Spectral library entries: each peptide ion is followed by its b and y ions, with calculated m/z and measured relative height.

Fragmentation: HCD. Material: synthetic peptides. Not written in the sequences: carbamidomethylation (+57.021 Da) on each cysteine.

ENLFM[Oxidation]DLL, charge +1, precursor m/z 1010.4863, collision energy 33
[
244.0928:96 = b2
245.1860:9 = y2
357.1768:100 = b3
504.2453:23 = b4
507.2483:11 = y4
651.2807:14 = b5
654.3167:10 = y5
766.3076:22 = b6
879.3917:14 = b7
]

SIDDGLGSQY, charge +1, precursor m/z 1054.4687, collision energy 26
[
201.1234:7 = b2
310.1397:53 = y2
316.1503:10 = b3
397.1718:25 = y3
431.1772:19 = b4
454.1932:47 = y4
488.1987:75 = b5
567.2773:59 = y5
601.2828:88 = b6
624.2988:75 = y6
658.3043:82 = b7
739.3257:37 = y7
745.3363:93 = b8
854.3527:53 = y8
873.3948:100 = b9
967.4367:3 = y9
]

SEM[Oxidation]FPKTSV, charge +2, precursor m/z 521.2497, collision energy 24
[
118.0863:17 = y1
205.1183:18 = y2
217.0819:44 = b2
306.1660:4 = y3
364.1173:42 = b3
413.2124:67 = y7^2+
419.1942:2 = b7^2+
434.2609:10 = y4
462.7102:10 = b8^2+
477.7337:8 = y8^2+
511.1857:22 = b4
531.3137:100 = y5
608.2385:4 = b5
678.3821:63 = y6
736.3334:4 = b6
825.4175:61 = y7
837.3811:15 = b7
924.4131:23 = b8
]

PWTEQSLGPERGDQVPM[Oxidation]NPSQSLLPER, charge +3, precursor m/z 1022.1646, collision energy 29
[
175.1190:20 = y1
284.1393:80 = b2
304.1616:13 = y2
385.1870:20 = b3
401.2143:60 = y3
514.2296:20 = b4
514.2984:13 = y4
642.2882:20 = b5
692.8481:100 = y12^2+
714.4145:20 = y6
727.3389:20 = b13^2+
742.3823:13 = y13^2+
791.3682:33 = b14^2+
840.9025:33 = b15^2+
929.5051:20 = y8
962.9465:13 = b17^2+
1026.5579:93 = y9
1068.4944:13 = b19^2+
1083.5341:33 = y19^2+
1112.0448:53 = y20^2+
1140.6007:27 = y10
1168.5868:40 = y21^2+
1212.1028:33 = y22^2+
1276.1321:20 = y23^2+
1332.6398:13 = b24^2+
1340.6534:13 = y24^2+
1384.6890:67 = y12
1391.1772:60 = y25^2+
1680.7976:40 = b15
]

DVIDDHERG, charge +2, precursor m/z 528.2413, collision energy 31
[
215.1026:38 = b2
232.1404:6 = y2
249.6246:4 = y4^2+
307.1381:11 = y5^2+
328.1867:2 = b3
361.1830:10 = y3
364.6516:15 = y6^2+
421.1936:50 = y7^2+
470.7278:6 = y8^2+
498.2419:43 = y4
613.2689:34 = y5
728.2958:100 = y6
841.3799:82 = y7
]

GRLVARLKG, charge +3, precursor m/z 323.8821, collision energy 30
[
204.1343:3 = y2
214.1299:24 = b2
322.2161:1 = y6^2+
327.2139:100 = b3
383.7560:10 = b7^2+
426.2823:7 = b4
447.8034:7 = b8^2+
456.8087:2 = y8^2+
473.3195:2 = y4
497.3195:5 = b5
544.3566:10 = y5
643.4250:3 = y6
]

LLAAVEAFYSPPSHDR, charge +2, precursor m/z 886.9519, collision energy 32
[
175.1190:31 = y1
227.1754:52 = b2
290.1459:10 = y2
298.2125:59 = b3
369.2496:32 = b4
597.3607:7 = b6
611.2896:12 = y5
708.3423:100 = y6
795.3744:65 = y7
815.4662:7 = b8
958.4377:66 = y8
1105.5061:63 = y9
1176.5432:60 = y10
1305.5858:70 = y11
1404.6543:17 = y12
1475.6914:8 = y13
1546.7285:7 = y14
]